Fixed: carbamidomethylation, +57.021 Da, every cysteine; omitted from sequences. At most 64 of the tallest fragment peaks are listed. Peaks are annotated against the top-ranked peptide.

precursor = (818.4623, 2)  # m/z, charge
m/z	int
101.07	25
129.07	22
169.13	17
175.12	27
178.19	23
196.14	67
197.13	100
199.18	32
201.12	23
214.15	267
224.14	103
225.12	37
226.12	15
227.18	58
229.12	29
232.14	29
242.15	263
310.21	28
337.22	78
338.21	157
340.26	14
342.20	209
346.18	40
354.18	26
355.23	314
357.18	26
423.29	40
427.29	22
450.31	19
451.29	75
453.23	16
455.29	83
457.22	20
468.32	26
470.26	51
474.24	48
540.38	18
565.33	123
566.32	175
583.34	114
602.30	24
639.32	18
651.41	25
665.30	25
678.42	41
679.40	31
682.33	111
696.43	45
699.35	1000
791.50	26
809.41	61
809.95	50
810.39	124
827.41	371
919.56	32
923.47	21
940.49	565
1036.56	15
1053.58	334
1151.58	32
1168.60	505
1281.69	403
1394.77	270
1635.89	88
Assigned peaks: 101.07 (a1), 175.12 (y1), 199.18 (int. LL-CO), 201.12 (int. LD-CO), 214.15 (a2), 224.14 (b2-H2O), 225.12 (b2-NH3), 226.12 (int. QP), 227.18 (int. LL), 229.12 (int. LD), 232.14 (y2), 242.15 (b2), 337.22 (b3-H2O), 338.21 (b3-NH3), 340.26 (int. LLL), 342.20 (int. LLD), 346.18 (y3), 354.18 (int. QPQ), 355.23 (b3), 450.31 (b4-H2O), 451.29 (b4-NH3), 455.29 (int. LLLD), 457.22 (y4-NH3), 468.32 (b4), 470.26 (int. DILQ), 474.24 (y4), 565.33 (b5-H2O), 566.32 (b5-NH3), 583.34 (b5), 602.30 (y5), 678.42 (b6-H2O), 679.40 (b6-NH3), 682.33 (y6-NH3), 696.43 (b6), 699.35 (y6), 791.50 (b7-H2O), 809.95 (precursor-NH3++), 810.39 (y7-NH3), 827.41 (y7), 919.56 (b8-H2O), 923.47 (y8-NH3), 940.49 (y8), 1036.56 (y9-NH3), 1053.58 (y9), 1151.58 (y10-NH3), 1168.60 (y10), 1281.69 (y11), 1394.77 (y12)
Peptide call: QLLLDILQPQQNGR - confident, 99%
Modified residues: none | Monoisotopic mass: 1634.9104 Da | Mass error: -0.2 ppm | Bond coverage: 12 of 13 | Measured neutral mass: 1634.910 Da

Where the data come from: enzyme=trypsin. Measured on Orbitrap Fusion Lumos.